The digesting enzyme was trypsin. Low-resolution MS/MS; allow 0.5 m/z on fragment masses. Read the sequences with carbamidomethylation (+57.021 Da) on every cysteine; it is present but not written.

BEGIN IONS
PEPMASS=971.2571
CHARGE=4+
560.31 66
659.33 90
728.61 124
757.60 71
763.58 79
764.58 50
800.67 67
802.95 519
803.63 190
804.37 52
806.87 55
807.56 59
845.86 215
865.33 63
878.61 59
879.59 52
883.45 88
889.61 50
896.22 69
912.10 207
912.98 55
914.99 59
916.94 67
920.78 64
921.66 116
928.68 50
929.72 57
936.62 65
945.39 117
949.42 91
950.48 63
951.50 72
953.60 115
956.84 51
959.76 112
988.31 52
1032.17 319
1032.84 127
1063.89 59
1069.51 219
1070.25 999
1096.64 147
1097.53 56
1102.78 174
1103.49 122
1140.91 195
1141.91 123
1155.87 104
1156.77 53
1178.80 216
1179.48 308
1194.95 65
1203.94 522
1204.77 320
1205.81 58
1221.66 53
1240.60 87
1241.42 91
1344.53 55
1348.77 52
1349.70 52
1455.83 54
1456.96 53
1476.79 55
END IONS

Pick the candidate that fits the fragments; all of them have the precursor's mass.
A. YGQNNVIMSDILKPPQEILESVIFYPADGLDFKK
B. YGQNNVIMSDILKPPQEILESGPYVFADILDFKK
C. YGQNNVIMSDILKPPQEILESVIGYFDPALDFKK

Answer: B (YGQNNVIMSDILKPPQEILESGPYVFADILDFKK). How many b and y ions match? 19 for A, 26 for B and 19 for C.

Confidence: confident
Peak identities: 560.31 b5-NH3; 659.33 b6-NH3; 728.61 y12^2; 763.58 y6; 764.58 y6 iso1; 802.95 y21^3; 845.86 y22^3; 878.61 y7; 883.45 y23^3; 921.66 y16^2; 949.42 y8; 950.48 y8 iso1; 1032.17 y27^3; 1096.64 y9; 1097.53 y9 iso1; 1102.78 y29^3; 1140.91 y30^3; 1178.80 y31^3 or y10-NH3; 1203.94 y21^2; 1348.77 b12; 1349.70 b12 iso1; 1455.83 y12; 1456.96 y12 iso1; 1476.79 b13